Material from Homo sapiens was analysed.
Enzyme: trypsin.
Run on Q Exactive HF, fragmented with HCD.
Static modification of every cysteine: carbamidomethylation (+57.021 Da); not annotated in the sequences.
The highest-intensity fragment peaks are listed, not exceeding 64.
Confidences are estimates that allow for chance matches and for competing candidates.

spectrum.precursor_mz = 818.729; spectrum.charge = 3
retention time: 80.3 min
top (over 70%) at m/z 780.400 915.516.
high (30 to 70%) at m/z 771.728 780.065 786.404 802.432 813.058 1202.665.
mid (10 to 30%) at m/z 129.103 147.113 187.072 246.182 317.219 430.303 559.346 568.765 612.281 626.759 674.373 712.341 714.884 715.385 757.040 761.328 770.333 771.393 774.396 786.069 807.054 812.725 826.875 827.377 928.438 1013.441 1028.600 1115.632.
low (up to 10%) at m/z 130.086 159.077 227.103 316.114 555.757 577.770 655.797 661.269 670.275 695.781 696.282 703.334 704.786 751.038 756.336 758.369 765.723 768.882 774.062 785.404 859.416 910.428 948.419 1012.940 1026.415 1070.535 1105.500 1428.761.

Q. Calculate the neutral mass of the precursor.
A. Taking the proton mass 1.00728 off the m/z and then multiplying by 3 gives 2453.165 Da.

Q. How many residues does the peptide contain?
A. 22 residues long.

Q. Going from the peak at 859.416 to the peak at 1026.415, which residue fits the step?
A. The separation is 166.999, consistent with serine (S) with phosphorylation at residue mass 166.998.

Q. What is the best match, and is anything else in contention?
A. ADEGKKETS[+79.9663]PESSLIQDEIAVK (confident)

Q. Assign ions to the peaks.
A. y(1) at 147.11 | y(2) at 246.18 | y(3) at 317.22 | y(4) at 430.30 | y(5) at 559.35 | y(6) at 674.37 | y(7) at 802.43 | y(8) at 915.52 | y(9) at 1028.60 | y(10) at 1115.63 | y(11) at 1202.67 | y(13) at 1428.76 | y(13)^2 at 714.88 | b(2) at 187.07 | b(3) at 316.11 | b(7) at 758.37 | b(8) at 859.42 | b(9) at 1026.42 | b(11)^2 at 626.76 | b(12)^2 at 670.28 | b(14)^2 at 770.33 | b(15)^2 at 826.88 | b(17)^2 at 948.42 | b(18)^2 at 1012.94 | y(1)-H2O at 129.10 | y(1)-NH3 at 130.09 | y(7)-NH3 at 785.40 | b(9)-H3PO4 at 928.44 | b(11)-H3PO4^2 at 577.77 | b(12)-H2O^2 at 661.27 | b(13)-H2O^2 at 704.79 | b(14)-H2O^2 at 761.33 | a(2) at 159.08 | p-H3PO4^3 at 786.07 | p-H2O^3 at 812.73 | p-NH3^3 at 813.06 | internal PE at 227.10 | y(13)^2 iso1 at 715.39 | b(15)^2 iso1 at 827.38 | b(18)^2 iso1 at 1013.44

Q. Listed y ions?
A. y1, y2, y3, y4, y5, y6, y7, y8, y9, y10, y11 and y13.

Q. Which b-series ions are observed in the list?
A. b2, b3, b7, b8, b9, b11, b12, b14, b15, b17 and b18.

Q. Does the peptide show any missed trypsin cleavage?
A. Cleavage was missed after K5 and K6, for a total of 2.